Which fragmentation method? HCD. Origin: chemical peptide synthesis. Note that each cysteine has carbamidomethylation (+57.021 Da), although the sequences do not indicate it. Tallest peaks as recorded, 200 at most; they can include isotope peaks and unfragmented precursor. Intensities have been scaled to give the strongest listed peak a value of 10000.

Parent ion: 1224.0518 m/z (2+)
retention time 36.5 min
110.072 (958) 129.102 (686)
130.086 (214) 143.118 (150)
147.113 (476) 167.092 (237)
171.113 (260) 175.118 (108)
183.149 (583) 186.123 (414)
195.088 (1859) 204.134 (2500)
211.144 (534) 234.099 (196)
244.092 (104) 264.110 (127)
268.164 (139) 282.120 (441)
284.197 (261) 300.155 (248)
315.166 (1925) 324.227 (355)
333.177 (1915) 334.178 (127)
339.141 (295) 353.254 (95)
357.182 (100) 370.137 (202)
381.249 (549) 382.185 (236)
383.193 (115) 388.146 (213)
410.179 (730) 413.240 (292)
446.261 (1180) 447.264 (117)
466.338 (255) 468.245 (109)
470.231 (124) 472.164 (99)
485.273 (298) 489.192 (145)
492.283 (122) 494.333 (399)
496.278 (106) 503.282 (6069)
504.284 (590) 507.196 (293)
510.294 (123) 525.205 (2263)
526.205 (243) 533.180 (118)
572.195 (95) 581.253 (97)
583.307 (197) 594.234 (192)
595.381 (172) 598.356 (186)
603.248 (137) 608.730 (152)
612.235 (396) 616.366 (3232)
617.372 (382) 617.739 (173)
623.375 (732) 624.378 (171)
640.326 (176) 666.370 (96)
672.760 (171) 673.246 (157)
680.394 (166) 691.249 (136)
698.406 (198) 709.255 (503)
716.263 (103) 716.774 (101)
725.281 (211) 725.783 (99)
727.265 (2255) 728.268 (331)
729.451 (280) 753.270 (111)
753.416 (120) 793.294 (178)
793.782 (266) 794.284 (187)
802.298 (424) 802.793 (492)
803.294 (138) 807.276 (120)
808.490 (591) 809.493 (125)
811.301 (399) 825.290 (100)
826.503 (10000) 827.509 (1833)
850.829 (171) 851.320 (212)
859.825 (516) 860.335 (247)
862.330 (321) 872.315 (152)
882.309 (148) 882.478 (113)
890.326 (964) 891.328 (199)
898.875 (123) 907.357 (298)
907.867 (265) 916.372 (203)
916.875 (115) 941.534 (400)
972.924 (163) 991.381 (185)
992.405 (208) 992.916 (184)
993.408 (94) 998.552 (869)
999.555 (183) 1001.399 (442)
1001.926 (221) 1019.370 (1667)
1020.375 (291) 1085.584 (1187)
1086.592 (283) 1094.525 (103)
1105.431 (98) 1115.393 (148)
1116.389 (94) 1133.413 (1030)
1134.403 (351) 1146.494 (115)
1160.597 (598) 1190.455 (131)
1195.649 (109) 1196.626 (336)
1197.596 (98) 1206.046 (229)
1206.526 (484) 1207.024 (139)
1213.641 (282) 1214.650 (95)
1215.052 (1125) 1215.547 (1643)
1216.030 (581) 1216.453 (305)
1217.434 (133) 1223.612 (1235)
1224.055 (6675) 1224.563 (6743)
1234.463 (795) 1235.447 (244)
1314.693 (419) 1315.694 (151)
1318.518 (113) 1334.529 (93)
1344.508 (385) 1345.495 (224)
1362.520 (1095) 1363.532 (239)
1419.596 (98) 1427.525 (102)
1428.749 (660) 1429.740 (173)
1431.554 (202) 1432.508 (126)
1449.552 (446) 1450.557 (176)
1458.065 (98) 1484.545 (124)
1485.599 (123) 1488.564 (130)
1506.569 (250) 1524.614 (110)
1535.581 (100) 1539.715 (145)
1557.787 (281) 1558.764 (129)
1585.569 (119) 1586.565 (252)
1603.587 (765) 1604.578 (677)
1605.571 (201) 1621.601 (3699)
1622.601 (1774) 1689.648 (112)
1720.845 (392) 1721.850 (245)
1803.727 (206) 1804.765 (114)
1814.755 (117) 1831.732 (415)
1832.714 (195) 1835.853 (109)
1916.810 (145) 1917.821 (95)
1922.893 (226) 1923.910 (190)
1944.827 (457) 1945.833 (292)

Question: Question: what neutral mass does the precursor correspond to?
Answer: 2446.089 Da, found by subtracting 1.00728 from the m/z and multiplying the difference by 2.

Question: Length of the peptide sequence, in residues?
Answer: 24 residues.

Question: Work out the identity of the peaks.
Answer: Imm-H = 110.07; y1-H2O = 129.10; y1-NH3 = 130.09; int LG-CO = 143.12; y1 = 147.11; a2 = 167.09; int LG = 171.11; int PL-CO = 183.15; y2-H2O = 186.12; b2 = 195.09; y2 = 204.13; int PL = 211.14; int EN = 244.09; b3-H2O = 264.11; b3 = 282.12; int LLG = 284.20; int GLE = 300.16; y3-H2O = 315.17; int PLL = 324.23; y3 = 333.18; y3 13C = 334.18; b4 = 339.14; int PLLG = 381.25; a5 = 382.19; int GDPL = 383.19; int QSGD = 388.15; b5 = 410.18; int LGLE = 413.24; y4 = 446.26; y4 13C = 447.26; y5-H2O = 485.27; int PLLGL = 494.33; y5 = 503.28; y5 13C = 504.28; b6-H2O = 507.20; b6 = 525.21; b6 13C = 526.21; y6-H2O = 598.36; b12-H2O^2 = 608.73; b7 = 612.24; y6 = 616.37; y6 13C = 617.37; b12^2 = 617.74; int PLLGLE = 623.38; int PLLGLE 13C = 624.38; b13-H2O^2 = 672.76; b13-NH3^2 = 673.25; b8-H2O = 709.26; b14^2 = 725.28; b14^2 13C = 725.78; b8 = 727.27; b8 13C = 728.27; y7 = 729.45; b16-H2O^2 = 802.30; b16-NH3^2 = 802.79; b16-NH3^2 13C = 803.29; y8-H2O = 808.49; y8-H2O 13C = 809.49; b16^2 = 811.30; y8 = 826.50; y8 13C = 827.51; b17-H2O^2 = 850.83; b17-NH3^2 = 851.32; b17^2 = 859.83; a9 = 862.33; b9-H2O = 872.32; b9 = 890.33; b9 13C = 891.33; b18^2 = 916.37; b18^2 13C = 916.88; y9 = 941.53; a10 = 991.38; y10 = 998.55; y10 13C = 999.56; b10 = 1019.37; b10 13C = 1020.38; y11 = 1085.58; y11 13C = 1086.59; b11-H2O = 1115.39; b11-H2O 13C = 1116.39; b11 = 1133.41; y12-NH3 = 1196.63; y12 = 1213.64; y12 13C = 1214.65; parent-H2O^2 = 1215.05; parent-H2O^2 13C = 1215.55; b12-H2O = 1216.45; b12-NH3 = 1217.43; parent^2 = 1224.06; parent^2 13C = 1224.56; b12 = 1234.46; y13 = 1314.69; y13 13C = 1315.69; a13 = 1334.53; b13-H2O = 1344.51; b13-NH3 = 1345.50; b13 = 1362.52; b13 13C = 1363.53; b14-H2O = 1431.55; b14 = 1449.55; b14 13C = 1450.56; b15-H2O = 1488.56; b15 = 1506.57; y15 = 1557.79; b16-H2O = 1603.59; b16-H2O 13C = 1604.58; b16-H2O 13C2 = 1605.57; b16 = 1621.60; b16 13C = 1622.60; y16 = 1720.85; y16 13C = 1721.85; b18 = 1831.73; y17 = 1835.85; y18 = 1922.89; y18 13C = 1923.91; b19 = 1944.83; b19 13C = 1945.83

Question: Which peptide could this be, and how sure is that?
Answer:
- HGSGADSDYENTQSGDPLLGLEGK, 99%